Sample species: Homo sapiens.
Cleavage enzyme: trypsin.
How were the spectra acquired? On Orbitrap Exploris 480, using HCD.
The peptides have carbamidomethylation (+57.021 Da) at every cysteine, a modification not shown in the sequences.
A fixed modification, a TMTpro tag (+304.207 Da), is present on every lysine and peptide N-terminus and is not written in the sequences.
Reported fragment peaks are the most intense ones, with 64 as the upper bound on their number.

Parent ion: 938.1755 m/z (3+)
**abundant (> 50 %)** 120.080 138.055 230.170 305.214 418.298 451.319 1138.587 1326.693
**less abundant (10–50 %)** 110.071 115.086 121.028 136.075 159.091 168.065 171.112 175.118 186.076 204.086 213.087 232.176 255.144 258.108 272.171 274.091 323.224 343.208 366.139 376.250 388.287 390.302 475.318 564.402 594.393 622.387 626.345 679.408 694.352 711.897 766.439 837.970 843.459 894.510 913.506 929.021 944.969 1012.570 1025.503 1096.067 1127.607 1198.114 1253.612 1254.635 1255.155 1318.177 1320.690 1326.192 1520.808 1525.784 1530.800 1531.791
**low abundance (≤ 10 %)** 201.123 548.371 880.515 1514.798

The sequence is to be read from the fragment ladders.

From precursor m/z 938.1755 and charge 3+, the neutral mass comes to 2811.505 Da.

The y series goes from the C-terminus, and its starting value is water plus a proton (19.018):
y1 175.118: +156.100 = R
y2 272.171: +97.053 = P
y3 343.208: +71.037 = A
y ion 694.352: +351.144 = a gap, not read here
y ion 1025.503: +331.151 = a gap, not read here
y ion 1138.587: +113.084 = L/I
y ion 1253.612: +115.025 = D
Last y ion to MH+: 1558.90 = a gap, not read here

b ions, from the N-terminus, starting at a proton (1.007):
b1 418.298: +417.291 = L/I with the terminal +304.21
b2 475.318: +57.020 = G
b3 622.387: +147.069 = F
b4 679.408: +57.021 = G
b5 766.439: +87.031 = S
b6 913.506: +147.067 = F
b7 1012.570: +99.064 = V
b8 1127.607: +115.037 = D

b 1127.607 plus y 1253.612 differs from the neutral mass plus two protons by 432.30 = K(+304.21)

Result: LGFGSFVDKDL<331.151><351.144>APR, incomplete where a mass is shown. L is written for L/I.

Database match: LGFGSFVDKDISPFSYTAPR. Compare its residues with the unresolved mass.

331.151: SPF, 331.153 by calculation
351.144: SYT, 351.143 by calculation
The peptide's calculated mass is 2811.509 Da.

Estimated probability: 99%
Fragment matches: 120.080: immonium F, 136.075: immonium Y, 175.118: y1, 201.123: internal IS, 255.144: y2-NH3, 272.171: y2, 305.214: tag ion, 343.208: y3, 390.302: a1, 418.298: b1, 475.318: b2, 594.393: a3, 622.387: b3, 679.408: b4, 694.352: y6, 766.439: b5, 837.970: b10++, 843.459: y12++, 894.510: b11++, 913.506: b6, 929.021: b12-H2O++, 1012.570: b7, 1025.503: y9, 1096.067: y17++, 1127.607: b8, 1138.587: y10, 1198.114: y19++, 1253.612: y11